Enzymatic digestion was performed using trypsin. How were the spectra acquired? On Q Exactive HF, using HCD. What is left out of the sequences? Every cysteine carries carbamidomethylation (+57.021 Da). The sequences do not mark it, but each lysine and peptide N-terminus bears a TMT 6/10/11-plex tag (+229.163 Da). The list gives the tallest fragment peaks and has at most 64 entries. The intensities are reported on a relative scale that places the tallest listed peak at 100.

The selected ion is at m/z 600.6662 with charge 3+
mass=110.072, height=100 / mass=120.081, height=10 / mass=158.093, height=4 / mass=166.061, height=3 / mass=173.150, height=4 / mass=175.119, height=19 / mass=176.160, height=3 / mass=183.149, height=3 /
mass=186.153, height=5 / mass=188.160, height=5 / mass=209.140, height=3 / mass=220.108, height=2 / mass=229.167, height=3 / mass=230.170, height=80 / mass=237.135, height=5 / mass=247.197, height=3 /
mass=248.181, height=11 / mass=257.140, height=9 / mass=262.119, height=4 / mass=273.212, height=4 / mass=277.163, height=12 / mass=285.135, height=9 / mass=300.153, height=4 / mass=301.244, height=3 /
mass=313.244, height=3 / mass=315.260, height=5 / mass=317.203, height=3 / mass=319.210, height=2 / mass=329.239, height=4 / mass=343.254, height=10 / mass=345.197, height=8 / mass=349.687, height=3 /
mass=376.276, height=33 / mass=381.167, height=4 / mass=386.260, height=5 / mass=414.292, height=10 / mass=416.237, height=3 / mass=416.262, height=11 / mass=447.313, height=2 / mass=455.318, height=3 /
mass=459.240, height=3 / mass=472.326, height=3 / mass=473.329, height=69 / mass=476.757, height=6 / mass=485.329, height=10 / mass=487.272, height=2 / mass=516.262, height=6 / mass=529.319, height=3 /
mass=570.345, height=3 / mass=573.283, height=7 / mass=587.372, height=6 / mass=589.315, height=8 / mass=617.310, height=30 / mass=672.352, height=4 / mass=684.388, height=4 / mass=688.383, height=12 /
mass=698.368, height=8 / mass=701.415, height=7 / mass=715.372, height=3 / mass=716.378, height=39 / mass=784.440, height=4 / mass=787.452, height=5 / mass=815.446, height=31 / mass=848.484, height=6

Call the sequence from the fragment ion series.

Converting the precursor at m/z 600.6662 (3+) to neutral mass gives 1798.977 Da.

With water plus a proton (19.018) as the starting point, the y ladder from the C-terminus reads:
y1 376.276: +357.258 = K(+229.16)
y2 473.329: +97.053 = P
y3 587.372: +114.043 = N
y4 701.415: +114.043 = N
y5 848.484: +147.069 = F
Beyond the last y ion, up to the whole peptide (MH+): 951.50 = residues not identified by this step

From a start of one proton (1.007), the b ions read from the N-terminal end:
b1 345.197: +344.190 = D with the terminal +229.16
b2 459.240: +114.043 = N
b3 516.262: +57.022 = G
b4 617.310: +101.048 = T
b5 716.378: +99.068 = V
b6 815.446: +99.068 = V

From b 815.446, y 848.484 and the neutral mass: 137.06 = H

It matches DNGTVVHFNNPK, which is 1798.973 Da by calculation.

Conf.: almost certain
Peak annotations:
| m/z | ion |
|---|---|
| 110.072 | immonium H |
| 120.081 | immonium F |
| 209.140 | internal-VH-CO |
| 230.170 | tag ion |
| 237.135 | internal-VH |
| 257.140 | internal-HF-CO |
| 262.119 | internal-FN |
| 285.135 | internal-HF |
| 317.203 | a1 |
| 345.197 | b1 |
| 376.276 | y1 |
| 416.237 | y5-NH3²⁺ |
| 455.318 | y2-H2O |
| 459.240 | b2 |
| 473.329 | y2 |
| 476.757 | b7²⁺ |
| 516.262 | b3 |
| 570.345 | y3-NH3 |
| 587.372 | y3 |
| 589.315 | a4 |
| 617.310 | b4 |
| 684.388 | y4-NH3 |
| 688.383 | a5 |
| 698.368 | b5-H2O |
| 701.415 | y4 |
| 716.378 | b5 |
| 787.452 | a6 |
| 815.446 | b6 |
| 848.484 | y5 |